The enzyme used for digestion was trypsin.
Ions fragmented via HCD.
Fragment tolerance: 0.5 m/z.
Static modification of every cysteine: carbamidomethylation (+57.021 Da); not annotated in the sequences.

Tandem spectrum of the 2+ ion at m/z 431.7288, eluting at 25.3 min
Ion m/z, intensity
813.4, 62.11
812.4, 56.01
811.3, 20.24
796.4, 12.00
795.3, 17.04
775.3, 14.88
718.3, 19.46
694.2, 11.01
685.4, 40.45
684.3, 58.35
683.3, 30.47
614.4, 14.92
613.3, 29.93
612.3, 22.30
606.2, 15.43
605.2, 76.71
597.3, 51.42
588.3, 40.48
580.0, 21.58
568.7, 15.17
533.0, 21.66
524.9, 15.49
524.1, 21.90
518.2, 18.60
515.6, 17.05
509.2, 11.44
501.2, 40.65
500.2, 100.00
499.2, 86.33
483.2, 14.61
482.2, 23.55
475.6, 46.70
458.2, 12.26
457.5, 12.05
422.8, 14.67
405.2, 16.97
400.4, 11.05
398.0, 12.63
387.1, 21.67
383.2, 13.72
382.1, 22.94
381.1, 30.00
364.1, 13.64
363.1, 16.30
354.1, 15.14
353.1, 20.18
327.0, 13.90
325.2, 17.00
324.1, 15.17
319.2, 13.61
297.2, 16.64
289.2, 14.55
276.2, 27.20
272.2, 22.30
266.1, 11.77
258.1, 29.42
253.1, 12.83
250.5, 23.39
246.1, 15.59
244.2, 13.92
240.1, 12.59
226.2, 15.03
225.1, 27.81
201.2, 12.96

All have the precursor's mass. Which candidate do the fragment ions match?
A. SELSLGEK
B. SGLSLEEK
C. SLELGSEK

The answer is B, SGLSLEEK. Matched b and y ions by option: 4 for A, 8 for B and 6 for C.

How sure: 0.99
Peak labels:
- 240.1: b3-H2O
- 258.1: b3
- 276.2: y2
- 405.2: y3
- 422.8: precursor-H2O++
- 458.2: b5
- 518.2: y4
- 605.2: y5
- 606.2: y5 M+1
- 718.3: y6
- 775.3: y7